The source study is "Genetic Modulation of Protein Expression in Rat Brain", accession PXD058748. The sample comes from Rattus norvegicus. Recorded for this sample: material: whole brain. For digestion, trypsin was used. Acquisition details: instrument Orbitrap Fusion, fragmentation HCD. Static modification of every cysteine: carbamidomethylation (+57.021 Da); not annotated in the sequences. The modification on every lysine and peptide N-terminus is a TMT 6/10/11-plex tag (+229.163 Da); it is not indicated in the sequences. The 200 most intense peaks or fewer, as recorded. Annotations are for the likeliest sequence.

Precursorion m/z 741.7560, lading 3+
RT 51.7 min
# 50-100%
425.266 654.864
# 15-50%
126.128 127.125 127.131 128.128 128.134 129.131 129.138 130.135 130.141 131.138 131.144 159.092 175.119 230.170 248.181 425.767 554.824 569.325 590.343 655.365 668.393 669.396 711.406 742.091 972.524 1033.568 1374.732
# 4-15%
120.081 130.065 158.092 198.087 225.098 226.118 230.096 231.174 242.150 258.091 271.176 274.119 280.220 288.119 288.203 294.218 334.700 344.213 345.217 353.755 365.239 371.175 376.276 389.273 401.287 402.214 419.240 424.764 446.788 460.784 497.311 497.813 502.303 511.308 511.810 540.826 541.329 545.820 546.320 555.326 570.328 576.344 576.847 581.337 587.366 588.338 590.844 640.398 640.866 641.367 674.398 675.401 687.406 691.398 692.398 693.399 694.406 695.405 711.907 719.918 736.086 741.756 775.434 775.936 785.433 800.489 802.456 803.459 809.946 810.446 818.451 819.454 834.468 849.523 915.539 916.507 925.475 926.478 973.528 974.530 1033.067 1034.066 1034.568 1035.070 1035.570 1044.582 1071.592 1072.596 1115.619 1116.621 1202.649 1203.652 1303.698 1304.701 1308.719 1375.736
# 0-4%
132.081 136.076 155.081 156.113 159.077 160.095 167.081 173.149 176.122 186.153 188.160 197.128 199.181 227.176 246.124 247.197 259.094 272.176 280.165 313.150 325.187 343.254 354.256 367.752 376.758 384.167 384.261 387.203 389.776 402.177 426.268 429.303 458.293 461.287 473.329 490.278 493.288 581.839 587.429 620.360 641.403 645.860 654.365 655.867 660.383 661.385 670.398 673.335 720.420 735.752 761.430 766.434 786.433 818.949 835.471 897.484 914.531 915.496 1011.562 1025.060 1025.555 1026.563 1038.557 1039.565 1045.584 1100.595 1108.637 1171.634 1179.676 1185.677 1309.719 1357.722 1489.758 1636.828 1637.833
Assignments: 175.119 -> y1 | 288.203 -> y2 | 401.287 -> y3 | 587.366 -> y4 | 674.398 -> y5 | 802.456 -> y6 | 915.539 -> y7 | 1044.582 -> y8 | 1115.619 -> y9 | 1202.649 -> y10 | 1303.698 -> y11 | 1374.732 -> y12 | 1489.758 -> y13 | 1636.828 -> y14 | 587.429 -> b1 | 294.218 -> b1 2+ | 367.752 -> b2 2+ | 849.523 -> b3 | 425.266 -> b3 2+ | 460.784 -> b4 2+ | 511.308 -> b5 2+ | 1108.637 -> b6 | 554.824 -> b6 2+ | 1179.676 -> b7 | 590.343 -> b7 2+ | 1308.719 -> b8 | 654.864 -> b8 2+ | 711.406 -> b9 2+ | 775.434 -> b10 2+ | 158.092 -> y1-NH3 | 271.176 -> y2-NH3 | 384.261 -> y3-NH3 | 785.433 -> y6-NH3 | 1357.722 -> y12-NH3 | 502.303 -> b5-H2O 2+ | 545.820 -> b6-H2O 2+ | 581.337 -> b7-H2O 2+ | 645.860 -> b8-H2O 2+ | 766.434 -> b10-H2O 2+ | 809.946 -> b11-H2O 2+ | 735.752 -> prec-H2O 3+ | 736.086 -> prec-NH3 3+ | 741.756 -> prec 3+ | 159.077 -> int. SA | 199.181 -> int. IL-CO | 227.176 -> int. IL | 242.150 -> int. LQ | 246.124 -> int. SW-CO | 274.119 -> int. SW | 288.119 -> int. DAT | 384.167 -> int. QSW-H2O | 387.203 -> int. SWI | 402.177 -> int. QSW | 120.081 -> F immonium | 159.092 -> W immonium | 230.170 -> whole tag | 126.128 -> reporter ion | 127.125 -> reporter ion | 127.131 -> reporter ion | 128.128 -> reporter ion | 128.134 -> reporter ion | 129.131 -> reporter ion | 129.138 -> reporter ion | 130.135 -> reporter ion | 130.141 -> reporter ion | 131.138 -> reporter ion | 131.144 -> reporter ion | 160.095 -> W immonium isotope | 176.122 -> y1 isotope | 231.174 -> whole tag isotope | 425.767 -> b3 2+ isotope | 426.268 -> b3 2+ 2nd isotope | 461.287 -> b4 2+ isotope | 511.810 -> b5 2+ isotope | 546.320 -> b6-H2O 2+ isotope | 555.326 -> b6 2+ isotope | 581.839 -> b7-H2O 2+ isotope | 590.844 -> b7 2+ isotope | 655.365 -> b8 2+ isotope | 655.867 -> b8 2+ 2nd isotope | 675.401 -> y5 isotope | 711.907 -> b9 2+ isotope | 742.091 -> prec 3+ isotope | 775.936 -> b10 2+ isotope | 786.433 -> y6-NH3 isotope | 803.459 -> y6 isotope | 810.446 -> b11-H2O 2+ isotope | 1045.584 -> y8 isotope | 1116.621 -> y9 isotope | 1203.652 -> y10 isotope | 1304.701 -> y11 isotope | 1309.719 -> b8 isotope | 1375.736 -> y12 isotope | 1637.833 -> y14 isotope
Shortlist:
1. KFDATSAELQSWILR (99%)
PTMs: only the fixed ones; Precursor error: -0.1 ppm; Share of listed intensity explained: 65%; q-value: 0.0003; Source protein: Utrophin (Utrn, G3V7L1); Taxon: Rattus norvegicus; Measured neutral mass: 2222.246 Da; Stretches of unproven order: none
Further peaks fit a co-eluting peptide: NPQVPCILVGPGTGIAPFR (3+), giving 419.240 -> y3 | 490.278 -> y4 | 569.325 -> b3 | 660.383 -> y6 | 668.393 -> b4 | 761.430 -> y7 | 818.451 -> y8 | 925.475 -> b6 | 972.524 -> y10 | 1038.557 -> b7 | 1071.592 -> y11